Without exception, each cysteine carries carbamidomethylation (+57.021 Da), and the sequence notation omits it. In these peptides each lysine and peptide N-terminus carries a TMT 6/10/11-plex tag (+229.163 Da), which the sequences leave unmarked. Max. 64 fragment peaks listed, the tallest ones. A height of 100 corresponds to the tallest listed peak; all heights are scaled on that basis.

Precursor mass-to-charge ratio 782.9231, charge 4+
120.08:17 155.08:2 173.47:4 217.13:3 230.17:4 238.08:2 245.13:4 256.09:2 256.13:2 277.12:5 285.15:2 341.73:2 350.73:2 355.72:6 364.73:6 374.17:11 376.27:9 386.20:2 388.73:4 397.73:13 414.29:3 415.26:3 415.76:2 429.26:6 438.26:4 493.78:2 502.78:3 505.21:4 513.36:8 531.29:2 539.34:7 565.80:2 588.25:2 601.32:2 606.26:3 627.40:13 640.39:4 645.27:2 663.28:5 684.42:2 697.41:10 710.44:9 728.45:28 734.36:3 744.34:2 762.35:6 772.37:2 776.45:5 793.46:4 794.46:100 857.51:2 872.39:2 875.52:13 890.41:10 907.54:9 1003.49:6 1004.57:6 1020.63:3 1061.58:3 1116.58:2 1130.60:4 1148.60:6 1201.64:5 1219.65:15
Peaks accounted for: 376.27: y1, 539.34: y2, 640.39: y3, 697.41: y4, 794.46: y5, 397.73: y5++, 907.54: y6, 1020.63: y7, 414.29: b2, 513.36: b3, 627.40: b4, 728.45: b5, 875.52: b6, 1061.58: b8, 1219.65: b10, 776.45: y5-H2O, 388.73: y5-H2O++, 710.44: b5-H2O, 857.51: b6-H2O, 1130.60: b9-H2O, 1201.64: b10-H2O, 155.08: int PG, 217.13: int PF-CO, 245.13: int PF, 256.13: int SAP, 277.12: int FE, 285.15: int AVN, 374.17: int PFE, 386.20: int AVNT, 505.21: int PFEM, 606.26: int PFEMT, 663.28: int PFEMTG, 120.08: imm(F), 230.17: intact tag
Rank 1: LAVNTFEGSAPFEMTGVQIIPGTYK
Confidence: 0.99
Matched intensity: 76% | Bonds covered: 14 of 24 | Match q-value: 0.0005 | Source protein: Peptidase A1 domain-containing protein (CTHT_0021410, G0S3I8) | Organism: Chaetomium thermophilum

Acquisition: The biological material was derived from Thermochaetoides thermophila. Conditions of this sample: strain: CGMCC 3.17990; material: mycelium; medium: CCM medium; time: 3 days growth; temperature: 30, 50 and 55 °C mixed in one TMT set; fraction: 16. The digestion used trypsin. The instrument in this experiment was Q Exactive Plus; ions were fragmented by HCD.